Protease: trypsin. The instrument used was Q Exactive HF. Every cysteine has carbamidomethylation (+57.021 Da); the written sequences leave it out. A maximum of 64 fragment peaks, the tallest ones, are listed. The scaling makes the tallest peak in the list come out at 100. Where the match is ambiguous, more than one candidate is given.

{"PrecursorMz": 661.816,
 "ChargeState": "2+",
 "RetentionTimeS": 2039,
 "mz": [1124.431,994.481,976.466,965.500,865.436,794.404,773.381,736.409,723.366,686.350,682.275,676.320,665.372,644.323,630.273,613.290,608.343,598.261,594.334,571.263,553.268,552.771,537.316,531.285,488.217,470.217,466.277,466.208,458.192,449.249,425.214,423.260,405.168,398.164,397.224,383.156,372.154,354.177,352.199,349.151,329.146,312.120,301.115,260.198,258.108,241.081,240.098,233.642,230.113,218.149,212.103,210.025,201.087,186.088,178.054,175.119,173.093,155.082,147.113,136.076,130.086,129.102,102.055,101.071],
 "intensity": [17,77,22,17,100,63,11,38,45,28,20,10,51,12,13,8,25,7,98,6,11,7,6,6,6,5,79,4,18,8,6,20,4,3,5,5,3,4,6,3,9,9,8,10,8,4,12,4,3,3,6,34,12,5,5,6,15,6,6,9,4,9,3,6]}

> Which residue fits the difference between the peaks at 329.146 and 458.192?
The interval measures 129.046 and matches glutamate (E), residue mass 129.043.

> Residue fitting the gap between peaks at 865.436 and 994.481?
gap=129.045; residue=glutamate (E); residue mass=129.043

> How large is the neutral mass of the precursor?
From (m/z − 1.00728) × 2 we get 1321.617 Da.

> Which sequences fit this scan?
1. AEQEAADNAYLK [firm, 99%]

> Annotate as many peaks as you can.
{"865.436": "y8", "994.481": "y9", "794.404": "y7", "723.366": "y6", "608.343": "y5", "976.466": "y9-18", "423.260": "y3", "458.192": "b4", "173.093": "a2", "201.087": "b2", "240.098": "int(EQ-18)", "553.268": "y10-17^2", "260.198": "y2", "312.120": "b3-17", "136.076": "Imm-Y", "129.102": "y1-18", "329.146": "b3", "258.108": "int(EQ)", "301.115": "int(ADN)", "552.771": "y10-18^2", "101.071": "Imm-Q", "147.113": "y1", "186.088": "int(NA)", "130.086": "y1-17", "349.151": "int(NAY)", "372.154": "int(AADN)", "102.055": "Imm-E", "230.113": "int(EQ-28)"}

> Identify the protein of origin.
ATP syntase-associated protein ASA1 (Asa1, Q85KI7), residues 411 to 422 (shared; other genes: 1).

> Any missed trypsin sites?
Missed cleavages: none.

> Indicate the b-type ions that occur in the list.
b2, b3 and b4.